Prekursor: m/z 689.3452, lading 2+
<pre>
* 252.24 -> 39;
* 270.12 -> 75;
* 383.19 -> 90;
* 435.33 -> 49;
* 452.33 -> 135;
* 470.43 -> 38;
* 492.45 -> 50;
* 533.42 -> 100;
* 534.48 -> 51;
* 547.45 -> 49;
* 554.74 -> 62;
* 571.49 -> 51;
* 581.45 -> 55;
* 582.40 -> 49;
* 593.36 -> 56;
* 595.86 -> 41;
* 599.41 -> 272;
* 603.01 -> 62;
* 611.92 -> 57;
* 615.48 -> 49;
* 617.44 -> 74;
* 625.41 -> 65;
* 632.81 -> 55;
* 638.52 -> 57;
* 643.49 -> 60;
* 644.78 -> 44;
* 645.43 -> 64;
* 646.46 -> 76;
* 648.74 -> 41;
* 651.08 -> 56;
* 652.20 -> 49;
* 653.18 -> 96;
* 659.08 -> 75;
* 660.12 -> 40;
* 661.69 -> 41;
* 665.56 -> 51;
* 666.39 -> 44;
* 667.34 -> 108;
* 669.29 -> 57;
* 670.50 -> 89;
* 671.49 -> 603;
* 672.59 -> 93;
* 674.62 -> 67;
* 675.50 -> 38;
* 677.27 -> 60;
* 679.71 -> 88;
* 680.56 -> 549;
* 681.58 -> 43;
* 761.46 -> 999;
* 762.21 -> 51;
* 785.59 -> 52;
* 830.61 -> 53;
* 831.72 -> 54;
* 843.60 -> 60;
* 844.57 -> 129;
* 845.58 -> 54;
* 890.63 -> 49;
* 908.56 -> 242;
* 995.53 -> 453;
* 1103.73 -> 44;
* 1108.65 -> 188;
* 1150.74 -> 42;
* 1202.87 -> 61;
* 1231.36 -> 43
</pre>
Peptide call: (ac)-LNISFPATGC(cam)QK
Confidence: high
Could also be: none close
Mods: acetylation on the N-terminus and carbamidomethylation on C10
Formula: C60H96N16O19S
Calculated mass: 1376.6758 Da
Backbone bonds with an ion: 9 of 11
From protein: Small ribosomal subunit protein eS6 (RPS6, P62753)
Position in protein: 3-14
Protein's organism: Homo sapiens
Precursor neutral mass: 1376.676 Da
Stretches of unproven order: P6-A7, Q11-K12
Peak annotations:
y3 435.33
y4 492.45
y5 593.36
y7 761.46
y8 908.56
y9 995.53
y10 1108.65
y11++ 611.92
b3 383.19
b4 470.43
b5 617.44
b7 785.59
b10 1103.73
y6-H2O 646.46
b2-H2O 252.24
b4-H2O 452.33
b5-H2O 599.41
parent-H2O++ 680.56

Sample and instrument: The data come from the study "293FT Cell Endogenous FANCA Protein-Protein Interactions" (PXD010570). Sample origin: Homo sapiens. Fragment tolerance: 0.5 m/z.